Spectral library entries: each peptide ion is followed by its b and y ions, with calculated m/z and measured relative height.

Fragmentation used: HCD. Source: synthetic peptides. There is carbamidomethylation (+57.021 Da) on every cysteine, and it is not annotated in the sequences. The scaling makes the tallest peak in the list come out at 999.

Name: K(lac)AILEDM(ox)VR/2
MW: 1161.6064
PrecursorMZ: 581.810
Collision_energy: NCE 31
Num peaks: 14
175.119 547 y1
272.160 999 b2
274.187 26 y2
385.245 845 b3
421.223 161 y3
445.220 6 b7^2+
446.234 31 y7^2+
536.250 232 y4
665.292 587 y5
742.398 28 b6
778.376 890 y6
889.434 15 b7
891.460 801 y7
962.498 187 y8

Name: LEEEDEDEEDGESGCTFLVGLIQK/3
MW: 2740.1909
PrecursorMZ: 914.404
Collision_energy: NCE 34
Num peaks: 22
147.113 237 y1
243.134 487 b2
275.171 410 y2
372.177 168 b3
388.255 392 y3
501.219 147 b4
501.340 173 y4
558.361 999 y5
616.246 173 b5
657.429 605 y6
745.289 143 b6
770.513 482 y7
860.316 199 b7
917.582 291 y8
989.358 98 b8
1018.630 235 y9
1118.401 58 b9
1178.660 65 y10
1233.428 93 b10
1235.682 122 y11
1290.449 64 b11
1322.714 78 y12

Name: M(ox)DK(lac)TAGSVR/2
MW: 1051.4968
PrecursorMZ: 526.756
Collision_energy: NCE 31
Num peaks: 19
175.119 221 y1
263.070 153 b2
274.187 72 y2
295.666 19 y6^2+
361.219 67 y3
390.166 2 b7^2+
395.725 70 y7^2+
418.241 440 y4
453.238 42 y8^2+
463.186 338 b3
489.278 661 y5
564.233 37 b4
590.326 999 y6
635.271 4 b5
692.292 7 b6
779.324 5 b7
790.442 271 y7
878.392 4 b8
905.469 205 y8

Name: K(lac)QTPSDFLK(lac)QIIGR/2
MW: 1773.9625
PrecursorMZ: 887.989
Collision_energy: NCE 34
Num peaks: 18
175.119 183 y1
232.140 180 y2
329.182 280 b2
345.224 127 y3
430.230 368 b3
458.309 93 y4
586.367 108 y5
673.377 42 y11^2+
723.901 20 y12^2+
786.483 154 y6
899.567 91 y7
1046.636 226 y8
1161.663 91 y9
1248.695 126 y10
1317.668 23 b10
1345.747 999 y11
1446.795 407 y12
1574.854 20 y13

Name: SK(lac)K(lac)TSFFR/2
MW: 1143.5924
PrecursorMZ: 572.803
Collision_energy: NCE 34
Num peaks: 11
175.119 186 y1
288.155 180 b2
322.187 57 y2
429.229 18 y6^2+
469.256 66 y3
488.271 119 b3
529.287 49 y7^2+
556.288 208 y4
589.319 11 b4
657.336 631 y5
857.452 999 y6

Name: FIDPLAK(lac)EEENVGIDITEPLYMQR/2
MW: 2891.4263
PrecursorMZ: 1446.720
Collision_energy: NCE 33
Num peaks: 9
175.119 449 y1
303.178 234 y2
434.218 308 y3
807.418 999 y6
857.477 298 b7
1037.508 393 y8
1150.593 301 y9
1265.620 229 y10
1435.725 557 y12

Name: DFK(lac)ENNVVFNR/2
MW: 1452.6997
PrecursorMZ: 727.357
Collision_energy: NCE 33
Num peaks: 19
175.119 221 y1
263.103 63 b2
289.162 178 y2
436.230 550 y3
463.219 418 b3
535.299 542 y4
583.280 36 b9^2+
592.261 35 b4
596.309 19 y9^2+
634.367 195 y5
640.301 21 b10^2+
706.304 11 b5
748.410 201 y6
820.347 27 b6
862.453 667 y7
919.416 54 b7
991.496 999 y8
1191.612 276 y9
1279.595 8 b10

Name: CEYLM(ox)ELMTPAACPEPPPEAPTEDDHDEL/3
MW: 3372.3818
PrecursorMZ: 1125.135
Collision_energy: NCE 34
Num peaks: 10
513.230 332 y4
628.257 194 y5
732.810 833 y13^2+
743.284 181 y6
781.336 999 y14^2+
1070.427 956 y9
1141.464 388 y10
1367.560 668 y12
1464.613 623 y13
1561.665 774 y14

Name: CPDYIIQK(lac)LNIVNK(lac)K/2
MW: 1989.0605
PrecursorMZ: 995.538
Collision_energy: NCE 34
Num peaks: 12
147.113 177 y1
347.229 510 y2
461.272 840 y3
560.340 589 y4
673.424 207 y5
787.467 463 y6
900.551 463 y7
1100.667 441 y8
1228.726 447 y9
1341.810 999 y10
1454.894 277 y11
1617.957 76 y12

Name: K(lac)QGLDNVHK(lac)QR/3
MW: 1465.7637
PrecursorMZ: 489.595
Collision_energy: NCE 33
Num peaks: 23
175.119 327 y1
303.178 210 y2
320.680 303 y4^2+
329.182 158 b2
370.214 57 y5^2+
386.203 38 b3
427.236 143 y6^2+
484.749 195 y7^2+
499.287 20 b4
503.294 598 y3
541.291 82 y8^2+
569.802 529 y9^2+
614.314 33 b5
633.831 29 y10^2+
640.353 999 y4
728.357 34 b6
739.421 151 y5
827.426 10 b7
853.464 151 y6
964.485 26 b8
968.491 200 y7
1081.575 22 y8
1138.596 17 y9